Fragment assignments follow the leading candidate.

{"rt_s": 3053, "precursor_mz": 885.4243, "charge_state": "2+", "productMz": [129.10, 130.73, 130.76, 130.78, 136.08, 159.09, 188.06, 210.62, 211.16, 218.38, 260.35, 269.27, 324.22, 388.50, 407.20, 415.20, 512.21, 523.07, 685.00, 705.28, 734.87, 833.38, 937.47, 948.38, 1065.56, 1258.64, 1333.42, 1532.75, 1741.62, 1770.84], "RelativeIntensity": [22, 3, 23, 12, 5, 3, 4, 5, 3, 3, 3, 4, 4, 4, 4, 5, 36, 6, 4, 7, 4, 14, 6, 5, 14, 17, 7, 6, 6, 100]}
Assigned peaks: b4 at 512.21; y12 at 1258.64; b9 at 1065.56; y8 at 833.38; y7 at 705.28; b8 at 937.47; imm W at 159.09
First choice: (-17.03)-QERDPSKIKWGDAGAE - 0.60; alternatively other - 0.40

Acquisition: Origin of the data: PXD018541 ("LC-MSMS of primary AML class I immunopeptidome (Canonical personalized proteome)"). Derived from Homo sapiens. Experimental condition: material: leukemic blasts; clinical group: acute myeloid leukemia; extract: MHC class I peptides. Undigested sample; no protease applied. The mass spectrometer was Q Exactive HF.